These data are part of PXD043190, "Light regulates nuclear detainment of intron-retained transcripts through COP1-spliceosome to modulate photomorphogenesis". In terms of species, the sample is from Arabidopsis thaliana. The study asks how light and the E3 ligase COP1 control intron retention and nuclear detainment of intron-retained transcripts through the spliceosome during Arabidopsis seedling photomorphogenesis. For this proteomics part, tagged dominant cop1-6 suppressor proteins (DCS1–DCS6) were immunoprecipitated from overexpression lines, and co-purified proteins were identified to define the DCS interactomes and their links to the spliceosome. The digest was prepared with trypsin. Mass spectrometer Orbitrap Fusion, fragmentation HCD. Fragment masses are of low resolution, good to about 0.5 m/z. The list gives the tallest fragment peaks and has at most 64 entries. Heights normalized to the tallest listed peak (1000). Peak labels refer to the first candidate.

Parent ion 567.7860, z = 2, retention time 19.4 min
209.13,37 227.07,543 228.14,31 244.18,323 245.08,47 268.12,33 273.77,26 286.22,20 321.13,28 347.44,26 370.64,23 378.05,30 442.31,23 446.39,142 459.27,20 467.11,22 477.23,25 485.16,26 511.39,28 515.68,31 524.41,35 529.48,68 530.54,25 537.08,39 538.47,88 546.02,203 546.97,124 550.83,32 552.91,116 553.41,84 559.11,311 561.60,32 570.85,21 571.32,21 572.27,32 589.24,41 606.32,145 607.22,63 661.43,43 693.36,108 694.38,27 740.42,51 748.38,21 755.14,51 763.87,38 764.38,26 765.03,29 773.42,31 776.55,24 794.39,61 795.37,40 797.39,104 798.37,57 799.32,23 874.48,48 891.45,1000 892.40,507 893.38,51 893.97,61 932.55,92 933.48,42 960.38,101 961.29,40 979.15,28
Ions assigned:
y9	891.45
b2-17	227.07
y9 13C	892.40
b2	244.18
parent-18^2	559.11
y6	606.32
y9^2	446.39
y7	693.36
b9	797.39
b10	960.38
a10	932.55
y6 13C	607.22
y8	794.39
b9 13C	798.37
b8	740.42
y9-17	874.48
y8 13C	795.37
b10 13C	961.29
y2-17	321.13
y7 13C	694.38
b4	442.31
Sequence: SRPTSPGGGYR
Chance of being right: 0.99
Other candidates: nothing close
Mods: none
Error: -0.3 ppm
Explained intensity: 67%
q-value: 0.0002
Neutral mass: 1133.557 Da